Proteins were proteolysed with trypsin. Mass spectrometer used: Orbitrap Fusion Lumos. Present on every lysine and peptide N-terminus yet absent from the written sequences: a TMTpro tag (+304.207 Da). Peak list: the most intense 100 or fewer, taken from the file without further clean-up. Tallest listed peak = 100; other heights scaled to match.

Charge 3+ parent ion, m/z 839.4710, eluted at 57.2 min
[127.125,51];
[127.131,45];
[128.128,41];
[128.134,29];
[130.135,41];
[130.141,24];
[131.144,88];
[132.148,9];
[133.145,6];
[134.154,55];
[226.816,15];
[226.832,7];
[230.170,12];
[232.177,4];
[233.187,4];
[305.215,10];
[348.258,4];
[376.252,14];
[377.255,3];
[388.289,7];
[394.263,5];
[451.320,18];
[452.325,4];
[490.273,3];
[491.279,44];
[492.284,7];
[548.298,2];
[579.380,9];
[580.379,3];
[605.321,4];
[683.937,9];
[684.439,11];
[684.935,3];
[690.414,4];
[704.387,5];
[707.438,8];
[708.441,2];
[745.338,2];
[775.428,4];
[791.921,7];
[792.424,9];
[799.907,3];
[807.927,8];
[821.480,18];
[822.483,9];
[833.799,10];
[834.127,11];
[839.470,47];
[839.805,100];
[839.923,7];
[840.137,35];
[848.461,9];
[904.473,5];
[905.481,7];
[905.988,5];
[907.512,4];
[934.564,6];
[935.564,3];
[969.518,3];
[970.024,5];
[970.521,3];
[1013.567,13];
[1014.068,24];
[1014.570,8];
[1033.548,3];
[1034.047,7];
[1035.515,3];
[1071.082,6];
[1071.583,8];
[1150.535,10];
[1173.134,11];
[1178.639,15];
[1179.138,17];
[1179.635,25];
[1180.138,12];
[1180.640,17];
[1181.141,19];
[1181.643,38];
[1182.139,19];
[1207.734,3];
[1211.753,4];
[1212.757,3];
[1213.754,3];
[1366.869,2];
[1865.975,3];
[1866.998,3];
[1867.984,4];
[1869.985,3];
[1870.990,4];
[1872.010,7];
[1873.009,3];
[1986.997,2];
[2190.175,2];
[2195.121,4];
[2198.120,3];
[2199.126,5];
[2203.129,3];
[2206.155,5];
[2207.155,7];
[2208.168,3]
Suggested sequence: AN(deam)GGVAEMDKINQQK [confident]
Modifications: deamidation on N2 | Molecular formula: C89[13C]21H185N23[15N]6O34S | Precursor error: +1.0 ppm | Cleavages seen: 14 of 14 | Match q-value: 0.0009 | Precursor neutral mass: 2515.391 Da | Stretches of unproven order: none
Identified fragments:
- 127.125: reporter ion
- 127.131: reporter ion
- 128.128: reporter ion
- 128.134: reporter ion
- 130.135: reporter ion
- 130.141: reporter ion
- 131.144: reporter ion
- 132.148: reporter ion
- 133.145: reporter ion
- 134.154: reporter ion
- 305.215: tag ion
- 348.258: a1+
- 376.252: b1+
- 377.255: b1+ isotope
- 451.320: y1+
- 452.325: y1+ isotope
- 491.279: b2+
- 492.284: b2+ isotope
- 548.298: b3+
- 579.380: y2+
- 580.379: y2+ isotope
- 605.321: b4+
- 683.937: y6++
- 684.439: y6++ isotope
- 684.935: y6++ 2nd isotope
- 690.414: y3-NH3+
- 704.387: b5+
- 707.438: y3+
- 708.441: y3+ isotope
- 775.428: b6+
- 791.921: b10++
- 792.424: b10++ isotope
- 821.480: y4+
- 822.483: y4+ isotope
- 833.799: parent-NH3+++
- 834.127: parent-NH3+++ isotope
- 839.470: parent+++
- 839.805: parent+++ isotope
- 840.137: parent+++ 2nd isotope
- 848.461: b11++
- 904.473: b7+
- 905.481: b12++
- 905.988: b12++ isotope
- 934.564: y5+
- 935.564: y5+ isotope
- 969.518: b13++
- 970.024: b13++ isotope
- 970.521: b13++ 2nd isotope
- 1013.567: y13++
- 1014.068: y13++ isotope
- 1014.570: y13++ 2nd isotope
- 1033.548: b14++
- 1034.047: b14++ isotope
- 1035.515: b8+
- 1071.082: y14++
- 1071.583: y14++ isotope
- 1150.535: b9+
- 1366.869: y6+